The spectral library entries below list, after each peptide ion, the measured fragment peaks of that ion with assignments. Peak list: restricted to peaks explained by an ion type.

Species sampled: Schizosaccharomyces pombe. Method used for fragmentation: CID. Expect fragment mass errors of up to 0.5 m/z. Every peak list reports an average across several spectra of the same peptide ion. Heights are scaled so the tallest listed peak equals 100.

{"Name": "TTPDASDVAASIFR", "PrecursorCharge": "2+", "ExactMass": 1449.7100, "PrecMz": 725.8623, "peaks": [[522.40,6,"y4"],[593.40,5,"y5"],[615.90,4,"y12-H2O++"],[624.90,100,"y12++"],[664.40,7,"y6"],[763.40,3,"y7"],[878.40,3,"y8"],[911.40,2,"b10-H2O"],[929.40,2,"b10"],[965.50,4,"y9"]]}
Confidence: confident

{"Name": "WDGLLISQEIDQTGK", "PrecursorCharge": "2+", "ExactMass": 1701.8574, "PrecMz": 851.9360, "peaks": [[305.30,4,"y3"],[359.20,4,"b3"],[415.20,5,"y4-H2O"],[433.30,6,"y4"],[472.30,4,"b4"],[548.30,18,"y5"],[585.30,9,"b5"],[661.40,13,"y6"],[670.40,5,"a6"],[680.40,7,"b6-H2O"],[698.50,18,"b6"],[790.40,14,"y7"],[791.50,4,"y7 isotope"],[842.80,9,"precursor-H2O++"],[900.40,3,"y8-H2O"],[901.40,9,"y8-NH3"],[918.40,7,"y8"],[987.40,7,"y9-H2O"],[1005.50,100,"y9"],[1006.50,31,"y9 isotope"],[1024.60,4,"b9-H2O"],[1025.50,4,"b9-NH3"],[1042.50,4,"b9"],[1118.50,53,"y10"],[1119.60,15,"y10 isotope"],[1138.60,4,"b10-NH3"],[1155.60,7,"b10"],[1231.60,30,"y11"],[1232.60,13,"y11 isotope"],[1270.50,10,"b11"],[1271.60,5,"b11 isotope"],[1398.60,4,"b12"],[1401.90,5,"y13"]]}
Confidence: confident

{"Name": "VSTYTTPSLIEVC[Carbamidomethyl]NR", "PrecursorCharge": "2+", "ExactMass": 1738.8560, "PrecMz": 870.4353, "peaks": [[449.30,10,"y3"],[534.40,3,"b5-H2O"],[548.30,6,"y4"],[549.40,2,"y4 isotope"],[635.20,10,"b6-H2O"],[677.30,23,"y5"],[678.20,5,"y5 isotope"],[768.50,21,"y13-H2O++"],[777.40,3,"y13++"],[790.40,19,"y6"],[791.60,7,"y6 isotope"],[861.30,16,"precursor-H2O++"],[903.50,3,"y7"],[1045.70,9,"b10-H2O"],[1063.70,5,"b10"],[1087.40,100,"y9"],[1088.50,37,"y9 isotope"],[1188.60,19,"y10"],[1273.60,4,"b12-H2O"],[1289.80,15,"y11"],[1290.80,6,"y11 isotope"]]}
Confidence: confident

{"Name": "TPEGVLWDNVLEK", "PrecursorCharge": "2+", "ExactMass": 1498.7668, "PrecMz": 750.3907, "peaks": [[258.20,4,"y2-H2O"],[276.10,4,"y2"],[310.10,5,"b3-H2O"],[328.20,4,"b3"],[389.30,8,"y3"],[456.20,13,"a5"],[466.20,21,"b5-H2O"],[484.20,15,"b5"],[569.30,10,"a6"],[579.20,23,"b6-H2O"],[597.30,14,"b6"],[602.30,26,"y5"],[603.40,7,"y5 isotope"],[700.10,24,"y12++"],[717.40,46,"y6"],[718.30,12,"y6 isotope"],[765.40,11,"b7-H2O"],[783.40,4,"b7"],[898.40,13,"b8"],[899.40,4,"b8 isotope"],[903.50,99,"y7"],[904.50,35,"y7 isotope"],[1016.40,100,"y8"],[1017.50,36,"y8 isotope"],[1111.40,7,"b10"],[1112.50,3,"b10 isotope"],[1115.40,9,"y9"],[1116.50,5,"y9 isotope"],[1172.60,28,"y10"],[1173.50,11,"y10 isotope"],[1224.50,5,"b11"],[1301.60,10,"y11"],[1302.50,6,"y11 isotope"]]}
Confidence: confident

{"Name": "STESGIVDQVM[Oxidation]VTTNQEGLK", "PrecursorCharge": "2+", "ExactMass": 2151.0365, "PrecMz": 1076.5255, "peaks": [[446.30,7,"y4"],[557.30,13,"b6-H2O or y5-NH3"],[574.40,9,"y5"],[575.50,10,"b6"],[656.40,10,"b7-H2O"],[674.50,9,"b7"],[688.50,18,"y6"],[789.40,50,"y7 or b8"],[846.30,7,"y15++"],[890.50,100,"y8"],[891.50,24,"y8 isotope"],[973.50,8,"y18-H2O++"],[989.60,33,"y9"],[990.40,12,"y9 isotope"],[998.40,11,"b10-H2O"],[1016.50,21,"b10"],[1136.50,74,"y10"],[1137.60,22,"y10 isotope"],[1146.40,9,"b11-NH3"],[1163.40,11,"b11"],[1235.40,24,"y11"],[1244.50,14,"b12-H2O"],[1262.60,28,"b12"],[1263.60,12,"b12 isotope"],[1345.50,12,"b13-H2O or y12-H2O"],[1346.60,17,"b13-NH3 or y12-NH3"],[1363.60,43,"y12 or b13"],[1461.60,8,"y13-NH3"],[1478.70,76,"y13"],[1479.60,39,"y13 isotope"],[1577.70,54,"y14"],[1706.60,8,"b16"],[1818.80,5,"b17-NH3"],[1835.80,15,"b17"],[1836.80,7,"b17 isotope"],[1988.80,10,"b19-NH3"]]}
Confidence: confident